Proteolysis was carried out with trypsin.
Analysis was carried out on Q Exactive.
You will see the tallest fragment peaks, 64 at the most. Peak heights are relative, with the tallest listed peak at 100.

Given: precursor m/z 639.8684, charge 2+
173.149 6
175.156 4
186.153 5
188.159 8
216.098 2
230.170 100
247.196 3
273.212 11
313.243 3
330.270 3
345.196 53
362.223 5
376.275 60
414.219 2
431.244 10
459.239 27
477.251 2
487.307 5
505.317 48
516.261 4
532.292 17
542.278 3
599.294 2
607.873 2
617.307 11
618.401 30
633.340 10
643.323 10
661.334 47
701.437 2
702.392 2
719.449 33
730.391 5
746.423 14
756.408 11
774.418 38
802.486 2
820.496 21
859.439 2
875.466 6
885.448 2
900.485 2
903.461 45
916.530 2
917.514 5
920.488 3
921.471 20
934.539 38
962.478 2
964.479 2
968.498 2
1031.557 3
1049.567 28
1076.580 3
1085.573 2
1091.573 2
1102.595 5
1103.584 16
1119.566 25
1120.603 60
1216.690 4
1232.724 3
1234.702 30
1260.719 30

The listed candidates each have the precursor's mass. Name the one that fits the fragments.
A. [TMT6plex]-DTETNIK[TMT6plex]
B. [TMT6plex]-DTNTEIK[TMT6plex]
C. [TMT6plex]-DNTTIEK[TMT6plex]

C, namely [TMT6plex]-DNTTIEK[TMT6plex].

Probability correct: 99%
Matched peaks:
| m/z | ion |
|---|---|
| 376.275 | y1 |
| 505.317 | y2 |
| 618.401 | y3 |
| 719.449 | y4 |
| 820.496 | y5 |
| 934.539 | y6 |
| 345.196 | b1 |
| 459.239 | b2 |
| 661.334 | b4 |
| 774.418 | b5 |
| 903.461 | b6 |
| 487.307 | y2-H2O |
| 701.437 | y4-H2O |
| 802.486 | y5-H2O |
| 916.530 | y6-H2O |
| 917.514 | y6-NH3 |
| 542.278 | b3-H2O |
| 643.323 | b4-H2O |
| 756.408 | b5-H2O |
| 885.448 | b6-H2O |
| 431.244 | a2 |
| 532.292 | a3 |
| 633.340 | a4 |
| 746.423 | a5 |
| 875.466 | a6 |
| 216.098 | internal-NT |
| 230.170 | cleaved tag |